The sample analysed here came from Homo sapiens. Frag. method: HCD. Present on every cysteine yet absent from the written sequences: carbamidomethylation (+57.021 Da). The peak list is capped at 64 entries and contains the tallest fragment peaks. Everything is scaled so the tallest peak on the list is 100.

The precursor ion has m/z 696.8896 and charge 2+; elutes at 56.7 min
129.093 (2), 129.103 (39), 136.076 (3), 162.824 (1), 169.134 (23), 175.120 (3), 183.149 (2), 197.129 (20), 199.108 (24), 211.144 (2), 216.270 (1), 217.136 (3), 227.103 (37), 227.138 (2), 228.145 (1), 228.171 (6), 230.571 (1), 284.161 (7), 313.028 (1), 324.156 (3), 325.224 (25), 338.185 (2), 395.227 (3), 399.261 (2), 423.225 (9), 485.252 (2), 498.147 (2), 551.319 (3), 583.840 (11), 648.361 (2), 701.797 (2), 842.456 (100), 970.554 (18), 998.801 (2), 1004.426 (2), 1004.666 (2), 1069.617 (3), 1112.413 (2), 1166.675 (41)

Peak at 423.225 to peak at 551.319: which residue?
Difference 128.094, in line with lysine (K) (residue mass 128.095).

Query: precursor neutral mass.
M = (m/z − 1.00728) × 2 = 1391.765 Da.

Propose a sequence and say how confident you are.
#1 PEPVKPFLFYR (confidence 99%)

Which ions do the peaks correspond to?
136.08 imm Y; 169.13 internal-PV-CO; 175.12 y1; 197.13 internal-PV; 199.11 a2; 227.10 b2; 228.17 internal-VK; 324.16 b3; 325.22 internal-PVK; 338.19 y2; 395.23 a4; 423.23 b4; 485.25 y3; 551.32 b5; 583.84 y9++; 842.46 y6; 970.55 y7; 1069.62 y8; 1166.68 y9

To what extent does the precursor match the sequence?
The calculated value is m/z 696.8874, and the resulting error is +3.2 ppm.

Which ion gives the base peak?
The ion y6 accounts for m/z 842.456: the last 6 residues (PFLFYR), charge 1+.

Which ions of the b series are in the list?
b2, b3, b4 and b5.

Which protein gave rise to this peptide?
Interleukin-36 gamma (IL36G, Q9NZH8), residues 111 to 121.